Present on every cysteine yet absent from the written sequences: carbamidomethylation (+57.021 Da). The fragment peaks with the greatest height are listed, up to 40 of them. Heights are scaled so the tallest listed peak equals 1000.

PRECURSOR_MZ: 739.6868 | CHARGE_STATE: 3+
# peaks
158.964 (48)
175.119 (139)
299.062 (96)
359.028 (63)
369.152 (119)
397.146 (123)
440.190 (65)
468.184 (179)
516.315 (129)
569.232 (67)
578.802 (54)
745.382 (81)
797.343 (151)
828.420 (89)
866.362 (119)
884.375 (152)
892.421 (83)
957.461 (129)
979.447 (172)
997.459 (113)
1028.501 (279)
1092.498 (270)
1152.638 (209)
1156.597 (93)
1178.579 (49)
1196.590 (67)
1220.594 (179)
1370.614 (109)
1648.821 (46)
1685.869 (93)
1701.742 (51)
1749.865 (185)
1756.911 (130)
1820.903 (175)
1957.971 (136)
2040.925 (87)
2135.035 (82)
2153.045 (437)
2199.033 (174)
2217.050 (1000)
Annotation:
  175.12 y1
  369.15 a4
  397.15 b4
  440.19 a5
  468.18 b5
  516.32 y4
  569.23 b6
  745.38 y6
  797.34 b8
  828.42 y7-CH4SO
  866.36 b9-H2O
  884.38 b9
  892.42 y7
  957.46 y8-CH4SO
  979.45 b10-H2O
  997.46 b10
  1028.50 y9-CH4SO
  1092.50 y9
  1156.60 y10-CH4SO
  1178.58 b12-H2O
  1196.59 b12
  1220.59 y10
  1648.82 y14
  1685.87 y15-CH4SO
  1701.74 b16
  1749.87 y15
  1756.91 y16-CH4SO
  1820.90 y16
  1957.97 y17
  2217.05 prec
Putative IDs:
1. SGDHATLDSIKAEM(+15.99)NDLIDR, 99%
Mass error: +0.3 ppm | Matched intensity: 77% | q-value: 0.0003 | Protein match: Uncharacterized protein (NVIE_017410, A0A060HKK3) | Protein's organism: Nitrososphaera viennensis | Measured neutral mass: 2216.039 Da

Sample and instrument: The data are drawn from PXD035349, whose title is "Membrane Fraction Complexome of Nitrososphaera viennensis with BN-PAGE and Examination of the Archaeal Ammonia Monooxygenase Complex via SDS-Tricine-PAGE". The sample material stems from Nitrososphaera viennensis EN76. The peptides come from proteins digested with trypsin. Data were collected on Q Exactive HF. Multiply charged fragments may be listed at their singly charged m/z, since the data were charge-deconvoluted.